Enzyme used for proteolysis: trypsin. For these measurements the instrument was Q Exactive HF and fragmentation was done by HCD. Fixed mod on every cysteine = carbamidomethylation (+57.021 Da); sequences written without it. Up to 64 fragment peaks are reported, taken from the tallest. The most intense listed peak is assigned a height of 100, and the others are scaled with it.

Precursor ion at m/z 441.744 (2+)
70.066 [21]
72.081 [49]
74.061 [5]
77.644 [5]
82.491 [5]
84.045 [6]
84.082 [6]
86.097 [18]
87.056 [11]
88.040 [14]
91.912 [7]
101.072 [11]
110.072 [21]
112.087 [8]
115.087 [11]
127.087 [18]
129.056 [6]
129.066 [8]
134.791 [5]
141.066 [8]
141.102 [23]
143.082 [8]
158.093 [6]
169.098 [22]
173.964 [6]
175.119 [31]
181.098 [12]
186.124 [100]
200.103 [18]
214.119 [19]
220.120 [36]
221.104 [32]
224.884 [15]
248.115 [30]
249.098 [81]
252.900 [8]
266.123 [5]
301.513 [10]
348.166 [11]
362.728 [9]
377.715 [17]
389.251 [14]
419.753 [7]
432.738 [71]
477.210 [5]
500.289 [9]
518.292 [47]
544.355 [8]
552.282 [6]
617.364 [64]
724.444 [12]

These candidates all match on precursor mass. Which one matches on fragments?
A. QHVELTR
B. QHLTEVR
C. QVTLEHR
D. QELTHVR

Choice A, QHVELTR.

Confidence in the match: 99%
Matched peaks: {"y1": 175.12, "y3": 389.25, "y4": 518.29, "y5": 617.36, "y6²⁺": 377.72, "b2": 266.12, "y1-NH3": 158.09, "y4-H2O": 500.29, "b2-H2O": 248.12, "b2-NH3": 249.10, "b3-NH3": 348.17, "b4-NH3": 477.21, "a1": 101.07, "prec-H2O²⁺": 432.74, "imm(V)": 72.08, "imm(T)": 74.06, "imm(E-H2O)": 84.05, "imm(L/I)": 86.10, "imm(H)": 110.07, "imm(R-NH3)": 112.09}